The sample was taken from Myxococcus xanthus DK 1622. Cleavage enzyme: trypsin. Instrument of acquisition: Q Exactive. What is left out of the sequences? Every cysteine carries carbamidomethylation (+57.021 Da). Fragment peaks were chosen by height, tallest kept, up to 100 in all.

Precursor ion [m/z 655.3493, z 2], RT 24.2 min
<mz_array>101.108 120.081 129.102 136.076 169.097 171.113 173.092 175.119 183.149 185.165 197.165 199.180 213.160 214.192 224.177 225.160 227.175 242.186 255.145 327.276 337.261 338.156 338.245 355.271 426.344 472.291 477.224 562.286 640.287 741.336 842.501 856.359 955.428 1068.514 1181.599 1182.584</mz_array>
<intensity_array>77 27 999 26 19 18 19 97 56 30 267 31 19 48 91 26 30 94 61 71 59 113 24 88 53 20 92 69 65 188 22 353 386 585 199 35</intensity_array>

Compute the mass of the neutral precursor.
Using (m/z − 1.00728) × 2, the mass is 1308.684 Da.

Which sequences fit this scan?
1) KIIVDTYGGMGR [0.99]

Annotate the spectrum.
y10+ at 1068.514, y9+ at 955.428, y8+ at 856.359, y11+ at 1181.599, y7+ at 741.336, y1+ at 175.119, b2+ at 242.186, y5+ at 477.224, b2-H2O+ at 224.177, b3+ at 355.271, a1+ at 101.108, a3+ at 327.276, y6+ at 640.287, b3-H2O+ at 337.261, a2+ at 214.192, int(II-CO) at 199.180, int(IV-CO) at 185.165, int(II) at 227.175, b2-NH3+ at 225.160, imm. Y at 136.076, b3-NH3+ at 338.245, int(IV) at 213.160